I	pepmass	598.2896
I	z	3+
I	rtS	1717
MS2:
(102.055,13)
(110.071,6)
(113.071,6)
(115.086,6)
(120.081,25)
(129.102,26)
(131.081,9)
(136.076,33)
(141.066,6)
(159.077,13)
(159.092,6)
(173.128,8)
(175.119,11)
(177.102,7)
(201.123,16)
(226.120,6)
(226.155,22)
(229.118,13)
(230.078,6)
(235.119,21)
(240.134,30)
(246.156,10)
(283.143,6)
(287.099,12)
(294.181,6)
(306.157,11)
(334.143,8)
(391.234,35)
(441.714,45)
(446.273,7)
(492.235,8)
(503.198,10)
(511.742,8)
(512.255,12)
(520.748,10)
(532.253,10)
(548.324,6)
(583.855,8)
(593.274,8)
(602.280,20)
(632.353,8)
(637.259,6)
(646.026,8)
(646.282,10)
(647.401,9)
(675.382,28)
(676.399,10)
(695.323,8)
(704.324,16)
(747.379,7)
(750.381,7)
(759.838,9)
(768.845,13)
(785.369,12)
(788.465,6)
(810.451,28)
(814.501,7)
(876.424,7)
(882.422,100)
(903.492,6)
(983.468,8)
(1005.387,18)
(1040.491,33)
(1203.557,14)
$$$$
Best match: PHAPENEDDIGNLPKF
Confidence: 0.99
Mods: none
Chemical formula: C79H117N21O27
Calculated monoisotopic mass: 1791.8428 Da
Matched intensity: 21%
Bond coverage: 8 of 15
Source protein: Prepilin-type N-terminal cleavage/methylation domain-containing protein (Amuc_1583, B2ULL6)
Protein's organism: Akkermansia muciniphila
Termini: one end was not made by the enzyme
Peaks accounted for:
m/z 391.234: y3
m/z 675.382: y6
m/z 120.081: immonium F
m/z 235.119: b2
m/z 1005.387: b9
m/z 102.055: immonium E
m/z 306.157: b3
m/z 532.253: b5
m/z 503.198: b9²⁺
m/z 110.071: immonium H
m/z 903.492: y8
m/z 788.465: y7
m/z 294.181: y2

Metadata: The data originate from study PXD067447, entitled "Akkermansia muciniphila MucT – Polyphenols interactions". Material from Akkermansia muciniphila ATCC BAA-835 was analysed. Conditions of this sample: strain: MucT (ATCC BAA-835); material: cells; medium: basal medium; treatment: vehicle control; time: 12 h. Proteins were cut into peptides with trypsin. Acquisition details: instrument Orbitrap Exploris 480, fragmentation HCD.